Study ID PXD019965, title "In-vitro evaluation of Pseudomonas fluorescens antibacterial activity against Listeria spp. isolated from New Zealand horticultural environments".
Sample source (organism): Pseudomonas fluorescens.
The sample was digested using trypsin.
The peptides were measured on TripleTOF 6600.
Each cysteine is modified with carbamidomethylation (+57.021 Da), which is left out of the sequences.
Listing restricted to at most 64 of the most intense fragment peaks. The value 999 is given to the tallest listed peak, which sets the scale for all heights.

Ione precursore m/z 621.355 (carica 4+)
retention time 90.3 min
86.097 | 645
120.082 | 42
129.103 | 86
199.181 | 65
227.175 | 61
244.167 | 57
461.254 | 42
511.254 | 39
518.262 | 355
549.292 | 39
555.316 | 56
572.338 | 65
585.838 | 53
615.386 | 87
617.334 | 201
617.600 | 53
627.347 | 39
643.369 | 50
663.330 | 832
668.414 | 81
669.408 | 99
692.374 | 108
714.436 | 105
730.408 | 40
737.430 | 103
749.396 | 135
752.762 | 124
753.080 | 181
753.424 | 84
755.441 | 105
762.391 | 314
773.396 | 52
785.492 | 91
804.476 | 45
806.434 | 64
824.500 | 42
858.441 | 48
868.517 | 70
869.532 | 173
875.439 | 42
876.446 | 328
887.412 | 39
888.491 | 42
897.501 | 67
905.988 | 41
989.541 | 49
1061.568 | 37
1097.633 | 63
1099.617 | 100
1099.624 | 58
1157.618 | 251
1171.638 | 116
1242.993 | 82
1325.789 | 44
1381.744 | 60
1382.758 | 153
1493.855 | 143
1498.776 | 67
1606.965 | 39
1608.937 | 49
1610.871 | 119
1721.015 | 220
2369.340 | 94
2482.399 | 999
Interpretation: LLDMLAKGELKIPAINVNDSVTK (0.90)
Chemical formula: C110H192N28O34S
Monoisotopic mass: 2481.3876 Da
Intensity explained: 54%
Bonds covered: 8 of 22
Protein match: Adenosylhomocysteinase (ahcY, Q3K5D7)
Species: Pseudomonas fluorescens
Peak labels: y5 (549.292), y6 (663.330), y7 (762.391), y8 (876.446), y9 (989.541), y11 (1157.618), y21+++ (752.762), y22 (2369.340), b2 (227.175), b12 (1325.789), b14 (1493.855), b15 (1606.965), b16 (1721.015), y1-H2O (129.103), y8-H2O (858.441), y12-NH3++ (627.347), y13-NH3 (1381.744), a2 (199.181), precursor (2482.399), imm. L/I (86.097)